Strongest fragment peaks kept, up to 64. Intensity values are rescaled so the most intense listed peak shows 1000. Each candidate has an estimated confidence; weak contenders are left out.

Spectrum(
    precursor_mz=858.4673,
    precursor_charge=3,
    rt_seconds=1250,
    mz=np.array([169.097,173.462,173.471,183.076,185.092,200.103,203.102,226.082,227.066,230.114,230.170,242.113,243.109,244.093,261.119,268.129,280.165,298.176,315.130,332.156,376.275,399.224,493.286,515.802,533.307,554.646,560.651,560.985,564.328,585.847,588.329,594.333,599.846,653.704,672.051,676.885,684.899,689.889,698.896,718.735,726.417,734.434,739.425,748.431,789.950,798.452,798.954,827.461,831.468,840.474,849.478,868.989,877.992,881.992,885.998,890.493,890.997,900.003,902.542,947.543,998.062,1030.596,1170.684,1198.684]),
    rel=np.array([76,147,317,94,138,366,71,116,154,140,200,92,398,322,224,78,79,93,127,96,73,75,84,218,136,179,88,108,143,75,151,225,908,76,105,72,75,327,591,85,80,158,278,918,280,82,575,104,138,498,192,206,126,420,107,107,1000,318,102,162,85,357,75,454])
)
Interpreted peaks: 261.119 is y2+, 332.156 is y3+, 902.542 is b3+, 1030.596 is b4+, 515.802 is b4++, 564.328 is b5++, 1198.684 is b6+, 599.846 is b6++, 698.896 is b8++, 748.431 is b9++, 798.954 is b10++, 849.478 is b11++, 900.003 is b12++, 243.109 is y2-H2O+, 244.093 is y2-NH3+, 315.130 is y3-NH3+, 689.889 is b8-H2O++, 739.425 is b9-H2O++, 789.950 is b10-H2O++, 840.474 is b11-H2O++, 890.997 is b12-H2O++, 947.543 is b13-H2O++, 998.062 is b14-H2O++, 1170.684 is a6+, 169.097 is int(PA), 185.092 is int(TT-H2O), 200.103 is int(AQ), 203.102 is int(TT), 230.114 is int(TGA), 280.165 is int(PTV-H2O), 298.176 is int(PTV), 399.224 is int(PTVT), 230.170 is tag ion
Candidate: (tmt)-K(tmt)EE(cam)QPAPTVTTTITTGAAQN
Assignment confidence: toss-up, 40%
Competing matches: (tmt)-K(tmt)E(cam)EQPAPTVTTTITTGAAQN (long shot, 35%)
These differ only in where the modification sits.
Measured neutral mass: 2572.380 Da

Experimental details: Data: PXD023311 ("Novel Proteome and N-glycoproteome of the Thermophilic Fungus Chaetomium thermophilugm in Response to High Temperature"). Sample organism: Thermochaetoides thermophila. Sample conditions: strain: CGMCC 3.17990; material: mycelium; medium: CCM medium; time: 3 days growth; temperature: 30, 50 and 55 °C mixed in one TMT set; fraction: 1. Proteins were subjected to digestion with trypsin. Setup: Q Exactive Plus, HCD.